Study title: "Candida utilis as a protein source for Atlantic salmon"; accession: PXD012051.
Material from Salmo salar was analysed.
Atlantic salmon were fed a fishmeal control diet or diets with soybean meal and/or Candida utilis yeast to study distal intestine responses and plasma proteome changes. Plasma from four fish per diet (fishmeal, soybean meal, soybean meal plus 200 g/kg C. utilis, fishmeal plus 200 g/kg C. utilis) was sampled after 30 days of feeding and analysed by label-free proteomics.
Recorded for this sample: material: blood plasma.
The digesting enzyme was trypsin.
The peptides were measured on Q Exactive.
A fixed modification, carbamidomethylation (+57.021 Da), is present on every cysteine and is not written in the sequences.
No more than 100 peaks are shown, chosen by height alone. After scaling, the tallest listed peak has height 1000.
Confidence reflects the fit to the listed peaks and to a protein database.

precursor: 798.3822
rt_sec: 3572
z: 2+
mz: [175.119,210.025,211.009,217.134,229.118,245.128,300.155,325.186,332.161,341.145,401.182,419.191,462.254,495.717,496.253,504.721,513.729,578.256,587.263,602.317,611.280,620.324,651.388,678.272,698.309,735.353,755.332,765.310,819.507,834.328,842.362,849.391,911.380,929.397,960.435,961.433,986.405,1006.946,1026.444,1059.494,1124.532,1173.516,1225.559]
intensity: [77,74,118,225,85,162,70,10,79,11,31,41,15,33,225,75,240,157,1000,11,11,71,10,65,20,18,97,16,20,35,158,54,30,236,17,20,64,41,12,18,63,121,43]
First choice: IDAATFQNDGTDVTK
Estimated probability: 0.90
Alternative assignments: none close
PTMs: none; Formula: C67H106N18O27; Mass error: +1.5 ppm; Intensity explained: 12%; Cleavages seen: 8 of 14; Residues the ladder does not order: I1-D2, F6-Q7, G10-T11, D12-K15
Peak annotations: 229.118 (b2), 620.324 (y6), 300.155 (b3), 1124.532 (y10), 849.391 (y8), 1225.559 (y11), 961.433 (y9-NH3 iso1), 735.353 (y7), 960.435 (y9-NH3), 462.254 (y4), 602.317 (y6-H2O)